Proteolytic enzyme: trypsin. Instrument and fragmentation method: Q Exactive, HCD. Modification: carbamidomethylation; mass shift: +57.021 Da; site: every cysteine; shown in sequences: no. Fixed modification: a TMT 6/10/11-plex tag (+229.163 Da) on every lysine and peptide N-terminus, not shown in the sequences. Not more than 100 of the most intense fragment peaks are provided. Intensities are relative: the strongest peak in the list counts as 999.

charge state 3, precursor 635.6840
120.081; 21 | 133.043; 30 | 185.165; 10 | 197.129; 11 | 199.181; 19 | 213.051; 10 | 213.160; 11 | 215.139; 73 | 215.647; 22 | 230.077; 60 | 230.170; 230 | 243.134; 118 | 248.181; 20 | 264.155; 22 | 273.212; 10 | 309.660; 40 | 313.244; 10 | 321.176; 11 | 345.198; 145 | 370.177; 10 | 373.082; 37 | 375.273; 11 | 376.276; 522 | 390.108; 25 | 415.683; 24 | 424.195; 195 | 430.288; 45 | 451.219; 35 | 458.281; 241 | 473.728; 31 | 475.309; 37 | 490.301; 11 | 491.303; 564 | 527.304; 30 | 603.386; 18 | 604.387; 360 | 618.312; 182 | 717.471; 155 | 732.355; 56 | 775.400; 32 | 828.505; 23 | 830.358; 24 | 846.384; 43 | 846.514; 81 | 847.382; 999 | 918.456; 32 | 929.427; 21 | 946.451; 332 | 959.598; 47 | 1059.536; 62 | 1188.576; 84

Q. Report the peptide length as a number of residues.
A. A total of 12 residues.

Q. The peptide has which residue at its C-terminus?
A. Lysine (K).

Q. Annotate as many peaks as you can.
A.
| m/z | ion |
|---|---|
| 847.382 | b5 |
| 491.303 | y2 |
| 376.276 | y1 |
| 604.387 | y3 |
| 946.451 | b6 |
| 458.281 | b2 |
| 230.170 | whole tag |
| 618.312 | b3 |
| 717.471 | y4 |
| 345.198 | b1 |
| 243.134 | int. LE |
| 1188.576 | b8 |
| 846.514 | y5 |
| 215.139 | int. LE-28 |
| 1059.536 | b7 |
| 230.077 | int. ND |
| 732.355 | b4 |
| 959.598 | y6 |
| 430.288 | a2 |
| 918.456 | a6 |
| 133.043 | immonium C(cam) |
| 390.108 | int. CND |
| 830.358 | b5-17 |
| 828.505 | y5-18 |
| 929.427 | b6-17 |
| 213.160 | int. VL |
| 185.165 | int. VL-28 |

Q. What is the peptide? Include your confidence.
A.
1. DICNDVLELLDK - 0.99

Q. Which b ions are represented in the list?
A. b1, b2, b3, b4, b5, b6, b7 and b8.

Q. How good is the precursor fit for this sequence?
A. Since the calculated m/z is 635.6850, the error works out to -1.5 ppm.

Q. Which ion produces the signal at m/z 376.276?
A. m/z 376.276 is identified as y1, representing the last residue (K), charge 1+.